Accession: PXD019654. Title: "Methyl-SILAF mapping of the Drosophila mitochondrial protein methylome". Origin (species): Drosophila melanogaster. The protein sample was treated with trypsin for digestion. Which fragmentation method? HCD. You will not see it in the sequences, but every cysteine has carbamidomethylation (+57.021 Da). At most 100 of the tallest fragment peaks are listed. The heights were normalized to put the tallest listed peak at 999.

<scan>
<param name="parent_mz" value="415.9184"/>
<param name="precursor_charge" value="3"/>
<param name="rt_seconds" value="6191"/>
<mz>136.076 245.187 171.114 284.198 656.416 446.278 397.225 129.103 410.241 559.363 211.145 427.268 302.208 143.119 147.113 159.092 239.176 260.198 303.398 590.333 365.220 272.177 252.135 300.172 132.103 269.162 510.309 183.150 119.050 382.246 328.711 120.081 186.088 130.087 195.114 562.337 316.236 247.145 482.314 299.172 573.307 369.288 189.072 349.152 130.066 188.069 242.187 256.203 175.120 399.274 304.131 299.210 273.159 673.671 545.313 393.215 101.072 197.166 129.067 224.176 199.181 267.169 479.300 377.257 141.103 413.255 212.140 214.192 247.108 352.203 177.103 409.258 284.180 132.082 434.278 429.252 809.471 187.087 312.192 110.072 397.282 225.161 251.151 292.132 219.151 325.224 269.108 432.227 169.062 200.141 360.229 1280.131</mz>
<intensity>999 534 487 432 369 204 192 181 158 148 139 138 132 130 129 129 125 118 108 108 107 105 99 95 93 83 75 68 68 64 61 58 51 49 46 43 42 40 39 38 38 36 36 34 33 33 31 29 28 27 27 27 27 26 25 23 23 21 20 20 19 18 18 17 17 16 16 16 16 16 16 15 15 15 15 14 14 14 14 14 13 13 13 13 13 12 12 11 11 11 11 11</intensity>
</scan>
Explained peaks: 147.113 (y1 +K) | 260.198 (y2 +L) | 446.278 (y3 +W) | 559.363 (y4 +L) | 656.416 (y5 +P) | 328.711 (y5++) | 410.241 (y6++ +Y) | 242.187 (b2 +KI) | 299.210 (b3 +G) | 427.268 (b4 +Q) | 590.333 (b5 +Y) | 129.103 (y1-H2O) | 130.087 (y1-NH3) | 429.252 (y3-NH3) | 224.176 (b2-H2O) | 225.161 (b2-NH3) | 141.103 (b3-H2O++) | 409.258 (b4-H2O) | 573.307 (b5-NH3) | 214.192 (a2) | 399.274 (a4) | 562.337 (a5) | 299.172 (int. IGQ) | 349.152 (int. GQY) | 397.225 (int. PLW) | 413.255 (int. LWL) | 510.309 (int. PLWL) | 101.072 (immonium Q) | 136.076 (immonium Y) | 159.092 (immonium W)
Sequence: KIGQYPLWLK [0.99]
PTMs: none | Formula: C62H96N14O13 | Calculated monoisotopic mass: 1244.7281 Da | Precursor error: +4.2 ppm | Cleavages seen: 8 of 9 | From protein: Large ribosomal subunit protein uL3m (mRpL3, Q9VXQ0) | Residues: 106-115 | Organism: Drosophila melanogaster | Measured neutral mass: 1244.733 Da | Order not shown by the fragments: K1-I2